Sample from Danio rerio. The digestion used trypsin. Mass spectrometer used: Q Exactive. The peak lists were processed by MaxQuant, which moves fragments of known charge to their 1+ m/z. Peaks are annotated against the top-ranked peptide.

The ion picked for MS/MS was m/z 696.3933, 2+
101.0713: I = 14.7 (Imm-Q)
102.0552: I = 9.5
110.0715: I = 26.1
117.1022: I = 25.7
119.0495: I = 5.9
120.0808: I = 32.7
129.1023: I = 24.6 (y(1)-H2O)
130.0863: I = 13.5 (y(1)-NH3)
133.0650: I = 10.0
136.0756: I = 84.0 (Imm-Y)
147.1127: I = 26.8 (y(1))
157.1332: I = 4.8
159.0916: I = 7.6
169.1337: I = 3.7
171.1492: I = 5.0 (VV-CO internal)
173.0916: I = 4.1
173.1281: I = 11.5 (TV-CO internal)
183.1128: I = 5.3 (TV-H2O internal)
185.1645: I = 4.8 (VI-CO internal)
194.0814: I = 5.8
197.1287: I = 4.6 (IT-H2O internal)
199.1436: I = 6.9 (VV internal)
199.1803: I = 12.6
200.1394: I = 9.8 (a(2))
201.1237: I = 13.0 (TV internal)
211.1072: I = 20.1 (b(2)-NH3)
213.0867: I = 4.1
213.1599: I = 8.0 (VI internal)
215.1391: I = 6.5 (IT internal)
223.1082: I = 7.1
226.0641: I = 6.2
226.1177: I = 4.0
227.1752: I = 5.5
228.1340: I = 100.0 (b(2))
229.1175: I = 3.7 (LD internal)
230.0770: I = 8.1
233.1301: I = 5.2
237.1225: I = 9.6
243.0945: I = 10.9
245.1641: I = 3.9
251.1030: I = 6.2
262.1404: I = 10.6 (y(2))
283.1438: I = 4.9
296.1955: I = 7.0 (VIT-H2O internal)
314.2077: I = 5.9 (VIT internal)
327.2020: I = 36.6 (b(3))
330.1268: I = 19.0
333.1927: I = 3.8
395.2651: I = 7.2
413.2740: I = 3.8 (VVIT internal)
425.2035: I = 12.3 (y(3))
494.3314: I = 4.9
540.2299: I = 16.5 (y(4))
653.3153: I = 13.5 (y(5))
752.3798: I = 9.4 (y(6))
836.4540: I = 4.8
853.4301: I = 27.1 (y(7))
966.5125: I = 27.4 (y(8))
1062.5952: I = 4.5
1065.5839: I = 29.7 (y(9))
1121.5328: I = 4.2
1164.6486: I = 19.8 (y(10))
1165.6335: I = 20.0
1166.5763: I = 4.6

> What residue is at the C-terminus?
Lysine (K)

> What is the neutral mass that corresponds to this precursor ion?
Take the m/z, subtract 1.00728, multiply what remains by 2, and you get 1390.772 Da.

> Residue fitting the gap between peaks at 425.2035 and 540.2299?
The peaks are 115.0264 apart, matching aspartate (D) with residue mass 115.0269.

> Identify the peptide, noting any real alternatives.
* VQVVITVLDYDK (99%)

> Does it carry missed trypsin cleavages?
It has none.

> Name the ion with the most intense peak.
m/z 228.1340 corresponds to b(2), i.e. the first 2 residues (VQ), charge 1+.

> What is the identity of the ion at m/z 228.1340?
The peak at m/z 228.1340 is b(2): the first 2 residues (VQ), charge 1+.

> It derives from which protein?
Synaptotagmin-1a isoform X1 (syt1a, A0AC58J6B9), residues 352 to 363.